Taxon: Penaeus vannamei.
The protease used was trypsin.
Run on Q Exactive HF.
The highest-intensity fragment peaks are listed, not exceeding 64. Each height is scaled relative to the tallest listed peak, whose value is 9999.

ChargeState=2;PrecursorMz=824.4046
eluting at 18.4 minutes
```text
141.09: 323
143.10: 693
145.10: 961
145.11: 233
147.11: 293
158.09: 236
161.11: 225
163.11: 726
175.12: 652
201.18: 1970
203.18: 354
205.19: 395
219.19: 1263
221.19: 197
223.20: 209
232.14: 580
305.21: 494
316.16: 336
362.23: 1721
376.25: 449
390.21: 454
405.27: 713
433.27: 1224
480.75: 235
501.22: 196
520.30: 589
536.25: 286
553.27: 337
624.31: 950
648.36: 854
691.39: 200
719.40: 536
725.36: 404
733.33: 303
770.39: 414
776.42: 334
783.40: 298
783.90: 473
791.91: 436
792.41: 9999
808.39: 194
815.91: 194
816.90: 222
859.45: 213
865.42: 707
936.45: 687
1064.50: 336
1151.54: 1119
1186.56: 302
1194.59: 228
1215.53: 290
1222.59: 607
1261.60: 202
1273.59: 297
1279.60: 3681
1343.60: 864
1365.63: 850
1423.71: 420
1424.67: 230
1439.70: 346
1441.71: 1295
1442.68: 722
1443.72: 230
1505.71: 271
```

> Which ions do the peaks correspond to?
175.12,y1 +R
232.14,y2 +G
390.21,y4 +GT
553.27,y5 +Y
624.31,y6 +A
725.36,y7 +T
1215.53,y12
362.23,b1 +[iTRAQ8plex]-G
433.27,b2 +A
520.30,b3 +S
648.36,b4 +Q
719.40,b5 +A
776.42,b6 +G
158.09,y1-NH3
316.16,y3-NH3
536.25,y5-NH3
808.39,y8-CH4SO
936.45,y10-CH4SO
1064.50,y11-CH4SO
1151.54,y12-CH4SO
859.45,b7-CH4SO
405.27,a2
792.41,prec-CH4SO++

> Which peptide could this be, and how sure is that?
[iTRAQ8plex]-GASQAGM[Oxidation]TAYGTGR
Probability correct: 99%
Alternatives: n/a

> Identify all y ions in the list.
y1, y2, y4, y5, y6, y7 and y12.

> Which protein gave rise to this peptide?
Transgelin (C7M84_003918, A0A423TLY4), residues 209 to 222.